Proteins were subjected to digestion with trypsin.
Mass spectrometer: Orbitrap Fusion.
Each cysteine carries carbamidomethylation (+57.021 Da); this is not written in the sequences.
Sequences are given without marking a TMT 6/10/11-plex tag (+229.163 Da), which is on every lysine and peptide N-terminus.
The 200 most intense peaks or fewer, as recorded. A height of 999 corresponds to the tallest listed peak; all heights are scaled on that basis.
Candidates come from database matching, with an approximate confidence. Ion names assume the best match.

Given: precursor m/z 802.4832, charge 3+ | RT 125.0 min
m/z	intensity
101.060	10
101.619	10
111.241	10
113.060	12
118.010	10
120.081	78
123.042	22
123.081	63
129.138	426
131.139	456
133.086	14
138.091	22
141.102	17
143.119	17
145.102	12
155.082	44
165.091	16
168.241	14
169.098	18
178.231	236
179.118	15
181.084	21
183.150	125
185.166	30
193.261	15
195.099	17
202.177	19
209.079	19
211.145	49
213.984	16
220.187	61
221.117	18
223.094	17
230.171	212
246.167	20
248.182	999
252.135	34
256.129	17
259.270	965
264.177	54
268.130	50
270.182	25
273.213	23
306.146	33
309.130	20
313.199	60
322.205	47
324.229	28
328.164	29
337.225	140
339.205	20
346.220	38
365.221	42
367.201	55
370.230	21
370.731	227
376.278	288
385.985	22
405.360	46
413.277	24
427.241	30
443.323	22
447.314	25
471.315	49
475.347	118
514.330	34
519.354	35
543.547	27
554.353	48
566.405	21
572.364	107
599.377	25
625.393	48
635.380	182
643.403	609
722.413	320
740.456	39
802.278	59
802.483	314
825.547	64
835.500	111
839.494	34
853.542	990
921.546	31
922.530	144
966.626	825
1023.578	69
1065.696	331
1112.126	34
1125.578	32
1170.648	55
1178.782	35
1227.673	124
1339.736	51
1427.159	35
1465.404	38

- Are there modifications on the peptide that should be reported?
  No, none to report.

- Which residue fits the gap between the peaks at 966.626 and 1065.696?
  It works out to 99.070, which fits valine (V) (residue mass 99.068).

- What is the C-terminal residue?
  Lysine (K)

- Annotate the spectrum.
  y1 +K at 376.278 | y2 +V at 475.347 | y3 +C at 635.380 | y4 +S at 722.413 | y5 +L at 835.500 | y6 +S at 922.530 | y7 +T at 1023.578 | y8 +F at 1170.648 | y9 +G at 1227.673 | b3 +AGI at 471.315 | b4 +T at 572.364 | b5 +A at 643.403 | b6 +P at 740.456 | b7 +I at 853.542 | b8 +L at 966.626 | b9 +V at 1065.696 | b10 +L at 1178.782 | b4-18 at 554.353 | b5-18 at 625.393 | a1 at 273.213 | a3 at 443.323 | a7 at 825.547 | precursor(3+) at 802.483 | int AP-28 at 141.102 | int AP at 169.098 | int PI-28 at 183.150 | int PI at 211.145 | int VLG at 270.182 | int GFT at 306.146 | int PIL at 324.229 | imm. F at 120.081 | intact tag at 230.171 | reporter at 129.138 | reporter at 131.139

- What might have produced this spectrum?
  {"AGITAPILVLGFTSLSCVK": "99%"}